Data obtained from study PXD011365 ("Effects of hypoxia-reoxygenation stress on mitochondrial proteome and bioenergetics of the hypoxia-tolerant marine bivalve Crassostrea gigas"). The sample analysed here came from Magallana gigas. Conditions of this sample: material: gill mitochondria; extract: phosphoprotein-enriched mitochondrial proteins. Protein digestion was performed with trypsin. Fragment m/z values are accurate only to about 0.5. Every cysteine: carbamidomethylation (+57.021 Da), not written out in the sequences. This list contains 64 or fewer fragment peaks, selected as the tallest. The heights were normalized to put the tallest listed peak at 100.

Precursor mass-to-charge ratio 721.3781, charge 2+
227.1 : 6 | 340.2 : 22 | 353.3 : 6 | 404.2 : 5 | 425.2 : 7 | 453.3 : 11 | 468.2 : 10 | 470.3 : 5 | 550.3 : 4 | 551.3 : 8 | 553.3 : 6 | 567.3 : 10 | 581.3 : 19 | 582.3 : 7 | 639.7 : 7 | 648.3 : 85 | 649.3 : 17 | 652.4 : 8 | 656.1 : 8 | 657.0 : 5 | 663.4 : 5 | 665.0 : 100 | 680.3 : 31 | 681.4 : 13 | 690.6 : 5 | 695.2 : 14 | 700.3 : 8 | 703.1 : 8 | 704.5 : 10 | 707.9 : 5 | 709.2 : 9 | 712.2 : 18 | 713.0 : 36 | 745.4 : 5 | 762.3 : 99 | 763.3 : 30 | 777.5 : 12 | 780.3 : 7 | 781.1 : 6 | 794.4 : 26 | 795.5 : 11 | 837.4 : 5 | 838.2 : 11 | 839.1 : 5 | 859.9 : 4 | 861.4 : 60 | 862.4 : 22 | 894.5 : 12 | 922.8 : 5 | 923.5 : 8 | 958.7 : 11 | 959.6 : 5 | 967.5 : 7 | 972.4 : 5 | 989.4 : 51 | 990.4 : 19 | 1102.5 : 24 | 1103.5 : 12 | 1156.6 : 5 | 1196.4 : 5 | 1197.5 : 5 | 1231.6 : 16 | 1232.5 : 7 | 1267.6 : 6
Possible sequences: {"LPELQVNPFNDR": "confident"}
Formula: C64H100N18O20
Monoisotopic mass: 1440.7361 Da
Mass error: +3.8 ppm
Intensity explained: 73%
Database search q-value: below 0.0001
Protein's organism: Magallana gigas
Neutral mass: 1440.742 Da
Order taken from the database: N10-D11
Marked peaks: 340.2 -> b3, 404.2 -> y3, 425.2 -> a4, 453.3 -> b4, 551.3 -> y4, 553.3 -> a5, 581.3 -> b5, 582.3 -> b5 isotope, 648.3 -> y5, 649.3 -> y5 isotope, 652.4 -> a6, 663.4 -> b6-NH3, 665.0 -> y11++, 680.3 -> b6, 681.4 -> b6 isotope, 712.2 -> p-H2O++, 762.3 -> y6, 763.3 -> y6 isotope, 794.4 -> b7, 795.5 -> b7 isotope, 861.4 -> y7, 862.4 -> y7 isotope, 972.4 -> y8-NH3, 989.4 -> y8, 990.4 -> y8 isotope, 1102.5 -> y9, 1103.5 -> y9 isotope, 1231.6 -> y10, 1232.5 -> y10 isotope, 1267.6 -> b11